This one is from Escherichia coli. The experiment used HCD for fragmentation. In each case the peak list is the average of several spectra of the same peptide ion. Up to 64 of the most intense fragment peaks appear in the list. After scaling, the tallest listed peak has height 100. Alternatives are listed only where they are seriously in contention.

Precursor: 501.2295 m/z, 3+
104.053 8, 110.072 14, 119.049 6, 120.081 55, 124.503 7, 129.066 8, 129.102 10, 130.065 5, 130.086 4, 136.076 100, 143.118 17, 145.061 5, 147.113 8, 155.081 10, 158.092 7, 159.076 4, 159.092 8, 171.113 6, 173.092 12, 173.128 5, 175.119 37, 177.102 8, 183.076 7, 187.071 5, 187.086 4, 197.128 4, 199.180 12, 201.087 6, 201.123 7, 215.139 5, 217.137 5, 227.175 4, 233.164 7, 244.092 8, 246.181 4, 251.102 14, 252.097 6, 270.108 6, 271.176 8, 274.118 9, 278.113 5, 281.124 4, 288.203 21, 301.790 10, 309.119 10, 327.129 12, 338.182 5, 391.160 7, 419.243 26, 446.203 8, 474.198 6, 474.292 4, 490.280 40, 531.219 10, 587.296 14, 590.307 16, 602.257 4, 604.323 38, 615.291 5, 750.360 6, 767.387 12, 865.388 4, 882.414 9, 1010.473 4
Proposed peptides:
1) EASGFGADYNAMIR - high
Modifications: none
Chemical formula: C64H96N18O22S
Explained intensity: 66%
Cleavages seen: 9 of 13
Labelled peaks: 175.119: y1 | 288.203: y2 | 419.243: y3 | 490.280: y4 | 604.323: y5 | 767.387: y6 | 882.414: y7 | 1010.473: y9 | 201.087: b2 | 158.092: y1-NH3 | 271.176: y2-NH3 | 587.296: y5-NH3 | 750.360: y6-NH3 | 865.388: y7-NH3 | 183.076: b2-H2O | 270.108: b3-H2O | 327.129: b4-H2O | 474.198: b5-H2O | 531.219: b6-H2O | 602.257: b7-H2O | 173.092: a2 | 129.066: internal GA | 145.061: internal SG | 159.076: internal AS | 187.071: internal AD | 244.092: internal GAD | 278.113: internal YN | 391.160: internal FGAD | 104.053: imm(M) | 120.081: imm(F) | 136.076: imm(Y)